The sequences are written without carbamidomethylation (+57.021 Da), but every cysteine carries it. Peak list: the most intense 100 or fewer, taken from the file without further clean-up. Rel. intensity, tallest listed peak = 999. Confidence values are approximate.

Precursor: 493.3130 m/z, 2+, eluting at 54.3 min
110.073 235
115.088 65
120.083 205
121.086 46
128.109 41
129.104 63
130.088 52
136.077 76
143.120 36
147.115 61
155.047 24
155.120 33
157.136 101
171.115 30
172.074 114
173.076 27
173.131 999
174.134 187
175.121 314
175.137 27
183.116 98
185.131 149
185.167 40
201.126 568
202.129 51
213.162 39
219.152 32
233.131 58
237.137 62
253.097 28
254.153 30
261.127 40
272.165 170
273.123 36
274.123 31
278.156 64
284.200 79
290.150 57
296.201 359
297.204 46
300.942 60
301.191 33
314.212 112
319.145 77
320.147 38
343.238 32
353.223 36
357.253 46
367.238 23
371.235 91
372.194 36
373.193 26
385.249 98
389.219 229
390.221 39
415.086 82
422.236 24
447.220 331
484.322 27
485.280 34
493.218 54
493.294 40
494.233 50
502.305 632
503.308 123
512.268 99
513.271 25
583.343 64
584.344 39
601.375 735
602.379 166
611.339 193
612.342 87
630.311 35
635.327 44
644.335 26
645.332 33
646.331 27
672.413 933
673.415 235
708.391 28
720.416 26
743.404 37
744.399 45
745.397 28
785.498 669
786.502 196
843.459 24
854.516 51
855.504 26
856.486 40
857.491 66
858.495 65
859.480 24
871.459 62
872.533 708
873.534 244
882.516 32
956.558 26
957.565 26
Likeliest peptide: ISLAVLVDR
Confidence: 0.99
Formula: C44H80N12O13 | Calculated monoisotopic mass: 984.5968 Da | Share of listed intensity explained: 72% | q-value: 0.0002 | Measured neutral mass: 984.611 Da
Ions assigned: 175.121 is y1, 290.150 is y2, 389.219 is y3, 502.305 is y4, 601.375 is y5, 301.191 is y5++, 672.413 is y6, 785.498 is y7, 872.533 is y8, 201.126 is b2, 314.212 is b3, 385.249 is b4, 484.322 is b5, 273.123 is y2-NH3, 372.194 is y3-NH3, 485.280 is y4-NH3, 854.516 is y8-H2O, 855.504 is y8-NH3, 183.116 is b2-H2O, 296.201 is b3-H2O, 367.238 is b4-H2O, 173.131 is a2, 357.253 is a4, 143.120 is int(AV-CO), 157.136 is int(LA-CO), 171.115 is int(AV), 185.131 is int(LA), 185.167 is int(VL-CO), 213.162 is int(VL), 254.153 is int(SLA-H2O), 272.165 is int(SLA), 284.200 is int(LAV), 371.235 is int(SLAV), 174.134 is a2 iso1, 175.137 is a2 iso2, 202.129 is b2 iso1, 297.204 is b3-H2O iso1, 390.221 is y3 iso1, 503.308 is y4 iso1, 602.379 is y5 iso1, 673.415 is y6 iso1, 786.502 is y7 iso1, 873.534 is y8 iso1

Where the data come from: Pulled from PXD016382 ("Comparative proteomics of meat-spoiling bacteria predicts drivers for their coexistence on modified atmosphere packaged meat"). Sample details: material: bacterial cells; medium: meat simulation medium; time: exponential growth phase. The digest was prepared with trypsin. Spectra were acquired by HCD fragmentation; the instrument was Q Exactive HF-X.